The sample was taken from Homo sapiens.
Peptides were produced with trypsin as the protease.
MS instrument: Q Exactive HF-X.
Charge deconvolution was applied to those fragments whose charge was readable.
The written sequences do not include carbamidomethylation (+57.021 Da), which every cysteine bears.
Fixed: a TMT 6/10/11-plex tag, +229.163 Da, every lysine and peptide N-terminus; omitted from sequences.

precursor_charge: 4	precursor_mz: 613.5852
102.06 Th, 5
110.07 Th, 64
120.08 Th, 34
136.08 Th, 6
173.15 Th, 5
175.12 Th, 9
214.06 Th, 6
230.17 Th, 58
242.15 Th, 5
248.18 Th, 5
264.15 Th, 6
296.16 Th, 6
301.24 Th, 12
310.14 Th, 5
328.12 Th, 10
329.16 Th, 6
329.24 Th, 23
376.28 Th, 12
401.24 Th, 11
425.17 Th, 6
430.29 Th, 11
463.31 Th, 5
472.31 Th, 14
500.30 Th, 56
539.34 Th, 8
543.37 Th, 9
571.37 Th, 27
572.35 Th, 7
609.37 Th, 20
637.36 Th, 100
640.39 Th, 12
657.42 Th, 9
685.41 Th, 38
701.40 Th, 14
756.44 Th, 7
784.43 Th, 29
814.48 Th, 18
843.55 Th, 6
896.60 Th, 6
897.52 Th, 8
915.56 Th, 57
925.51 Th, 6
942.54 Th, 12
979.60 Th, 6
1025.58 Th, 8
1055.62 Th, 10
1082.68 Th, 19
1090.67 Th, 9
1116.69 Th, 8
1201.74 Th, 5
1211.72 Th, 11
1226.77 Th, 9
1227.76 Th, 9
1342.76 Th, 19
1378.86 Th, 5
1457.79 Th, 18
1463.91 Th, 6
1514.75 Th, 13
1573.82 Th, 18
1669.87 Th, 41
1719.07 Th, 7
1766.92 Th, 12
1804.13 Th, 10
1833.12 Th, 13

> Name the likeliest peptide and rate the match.
VEINPPDDMEWKKY
Posterior probability: 99%
Next best: none in contention

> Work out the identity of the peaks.
102.06 → E immonium
136.08 → Y immonium
230.17 → intact tag
301.24 → a(1)
310.14 → int(PPD)
328.12 → int(PDD)
329.24 → b(1)
425.17 → int(PPDD)
430.29 → a(2)
539.34 → y(2)
543.37 → a(3)
571.37 → b(3)
657.42 → a(4)
685.41 → b(4)
896.60 → y(3)
1082.68 → y(4)
1211.72 → y(5)
1342.76 → y(6)
1457.79 → y(7)
1669.87 → y(9)
1766.92 → y(10)

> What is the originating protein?
Protein SGT1 homolog (SUGT1, Q9Y2Z0), residues 352 to 365.